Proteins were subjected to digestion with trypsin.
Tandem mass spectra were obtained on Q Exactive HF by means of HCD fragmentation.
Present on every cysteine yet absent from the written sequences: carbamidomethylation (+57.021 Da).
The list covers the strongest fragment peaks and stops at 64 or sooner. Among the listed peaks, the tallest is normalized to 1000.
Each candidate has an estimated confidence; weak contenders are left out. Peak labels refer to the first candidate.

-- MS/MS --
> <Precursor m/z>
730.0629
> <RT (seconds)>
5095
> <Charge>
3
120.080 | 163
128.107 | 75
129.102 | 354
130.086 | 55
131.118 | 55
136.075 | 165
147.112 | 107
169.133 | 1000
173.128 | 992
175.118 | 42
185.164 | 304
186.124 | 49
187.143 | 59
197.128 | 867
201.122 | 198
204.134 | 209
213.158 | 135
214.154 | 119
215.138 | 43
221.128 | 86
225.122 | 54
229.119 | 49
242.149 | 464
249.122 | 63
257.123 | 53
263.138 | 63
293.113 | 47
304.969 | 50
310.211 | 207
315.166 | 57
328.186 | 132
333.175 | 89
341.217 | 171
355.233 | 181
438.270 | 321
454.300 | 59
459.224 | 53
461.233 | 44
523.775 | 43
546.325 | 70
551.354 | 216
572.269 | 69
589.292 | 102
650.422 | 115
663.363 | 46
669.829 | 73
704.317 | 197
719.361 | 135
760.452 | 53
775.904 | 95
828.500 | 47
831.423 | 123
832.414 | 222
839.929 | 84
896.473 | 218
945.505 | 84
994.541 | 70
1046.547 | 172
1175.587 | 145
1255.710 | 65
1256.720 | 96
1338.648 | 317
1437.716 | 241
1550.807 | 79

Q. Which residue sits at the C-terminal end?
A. The residue is lysine (K).

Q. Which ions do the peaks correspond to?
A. [(129.102, "y1-H2O"), (130.086, "y1-NH3"), (136.075, "imm Y"), (147.112, "y1"), (169.133, "int(PV-CO)"), (173.128, "a2"), (185.164, "int(VI-CO)"), (186.124, "y2-H2O"), (187.143, "int(TL-CO)"), (197.128, "int(PV)"), (201.122, "b2"), (204.134, "y2"), (213.158, "int(VI)"), (214.154, "int(IQ-CO)"), (215.138, "int(TL)"), (242.149, "int(IQ)"), (257.123, "int(QQ)"), (263.138, "int(VY)"), (293.113, "int(YE)"), (310.211, "int(IPV)"), (315.166, "y3-H2O"), (333.175, "y3"), (341.217, "int(VIQ)"), (355.233, "int(IQI)"), (438.270, "int(PVIQ)"), (454.300, "int(VIQI)"), (461.233, "y4"), (523.775, "y9++"), (551.354, "int(PVIQI)"), (572.269, "y5-NH3"), (589.292, "y5"), (650.422, "int(PVIQIV)"), (663.363, "y17+++"), (669.829, "y11++"), (704.317, "y6"), (719.361, "y12++"), (775.904, "y13++"), (831.423, "y14-NH3++"), (832.414, "y7"), (839.929, "y14++"), (896.473, "y15++"), (945.505, "y8"), (994.541, "y17++"), (1046.547, "y9"), (1175.587, "y10"), (1338.648, "y11"), (1437.716, "y12"), (1550.807, "y13")]

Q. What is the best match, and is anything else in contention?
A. SIPVIQIVYETLKDQQEGK
Conf.: almost certain
Other contenders: -